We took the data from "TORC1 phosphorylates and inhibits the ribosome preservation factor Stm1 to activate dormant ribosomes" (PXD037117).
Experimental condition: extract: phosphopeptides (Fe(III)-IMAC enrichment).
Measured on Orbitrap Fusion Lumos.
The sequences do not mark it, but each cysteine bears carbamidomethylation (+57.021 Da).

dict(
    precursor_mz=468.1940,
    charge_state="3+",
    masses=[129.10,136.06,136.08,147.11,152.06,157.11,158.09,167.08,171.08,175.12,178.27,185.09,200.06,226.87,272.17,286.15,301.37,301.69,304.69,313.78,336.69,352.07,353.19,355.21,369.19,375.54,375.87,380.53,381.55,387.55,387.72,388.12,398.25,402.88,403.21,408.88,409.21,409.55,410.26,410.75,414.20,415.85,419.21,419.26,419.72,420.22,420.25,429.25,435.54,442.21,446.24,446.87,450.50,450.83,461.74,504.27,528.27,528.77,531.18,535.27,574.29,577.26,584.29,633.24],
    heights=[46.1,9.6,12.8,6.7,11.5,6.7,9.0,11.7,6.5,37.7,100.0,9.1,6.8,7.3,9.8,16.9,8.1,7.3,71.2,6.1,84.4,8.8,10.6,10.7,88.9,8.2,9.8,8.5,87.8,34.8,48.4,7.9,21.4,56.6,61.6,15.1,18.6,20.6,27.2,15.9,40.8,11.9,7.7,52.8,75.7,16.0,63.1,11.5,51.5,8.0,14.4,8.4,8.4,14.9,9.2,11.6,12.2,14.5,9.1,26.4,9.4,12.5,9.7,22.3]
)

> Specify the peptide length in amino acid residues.
10 residues long.

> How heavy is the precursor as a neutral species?
1401.560 Da = 3 × (m/z − 1.00728).

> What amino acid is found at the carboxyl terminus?
Arginine, i.e. R.

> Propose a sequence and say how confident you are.
* RET(ph)PS(ph)PRPM(ox)R | 99%

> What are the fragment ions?
b3-H3PO4 (369.19), y5++ (336.69), y7-H3PO4++ (419.72), y5-CH4SO++ (304.69), p-H3PO4+++ (435.54), y1 (175.12), b5-H3PO4 (633.24), b2 (286.15), y7-H3PO4++ M+1 (420.22), y3-CH4SO (355.21), b3-H3PO4++ (185.09), y1-NH3 (158.09), p-CH4SO+++ (446.87), y3 (419.21), y1-H2O (157.11)

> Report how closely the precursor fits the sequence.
-1.7 ppm, based on a calculated m/z of 468.1948.

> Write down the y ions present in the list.
y1, y3 and y5.